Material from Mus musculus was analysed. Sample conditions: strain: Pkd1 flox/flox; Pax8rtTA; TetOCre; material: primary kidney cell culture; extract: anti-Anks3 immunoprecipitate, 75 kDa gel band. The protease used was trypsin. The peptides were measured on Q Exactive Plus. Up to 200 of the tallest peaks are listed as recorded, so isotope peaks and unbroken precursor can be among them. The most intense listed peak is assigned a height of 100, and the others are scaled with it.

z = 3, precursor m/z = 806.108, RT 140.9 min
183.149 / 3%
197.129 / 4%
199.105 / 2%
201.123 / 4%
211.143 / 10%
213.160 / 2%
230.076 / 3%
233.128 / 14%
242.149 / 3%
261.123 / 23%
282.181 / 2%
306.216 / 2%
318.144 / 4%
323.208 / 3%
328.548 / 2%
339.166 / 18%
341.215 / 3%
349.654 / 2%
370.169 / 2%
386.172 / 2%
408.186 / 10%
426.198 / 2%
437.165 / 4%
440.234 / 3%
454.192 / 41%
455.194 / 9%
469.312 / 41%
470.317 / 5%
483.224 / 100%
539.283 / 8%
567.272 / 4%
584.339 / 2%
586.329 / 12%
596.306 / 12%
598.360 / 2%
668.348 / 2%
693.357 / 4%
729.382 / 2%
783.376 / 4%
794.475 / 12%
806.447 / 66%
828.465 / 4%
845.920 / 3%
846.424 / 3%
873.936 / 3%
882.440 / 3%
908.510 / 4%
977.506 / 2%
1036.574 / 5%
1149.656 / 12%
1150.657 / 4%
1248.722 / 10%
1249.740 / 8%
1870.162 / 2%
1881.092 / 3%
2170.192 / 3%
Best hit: [Gln->pyro-Glu]-QLNDILTNSSVVIQNPVEPPKK [0.90]
Molecular formula: C107H178N28O35
Monoisotopic mass: 2415.3009 Da
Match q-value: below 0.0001
Protein: Coilin (Coil, Q5SU73)
Residues: 435-456
Organism: Mus musculus
Order not fixed by the main ion series: Q1-N3, L6-V11, P16-V17, P19-K22
Explained peaks: 197.129 [a2] | 323.208 [internal PPK] | 339.166 [b3] | 341.215 [internal VIQ] | 426.198 [a4] | 437.165 [b4-NH3] | 454.192 [b4] | 455.194 [b4 isotope] | 469.312 [y4] | 470.317 [y4 isotope] | 539.283 [a5] | 567.272 [b5] | 598.360 [y5] | 794.475 [y7] | 908.510 [y8] | 1036.574 [y9] | 1149.656 [y10] | 1150.657 [y10 isotope] | 1248.722 [y11]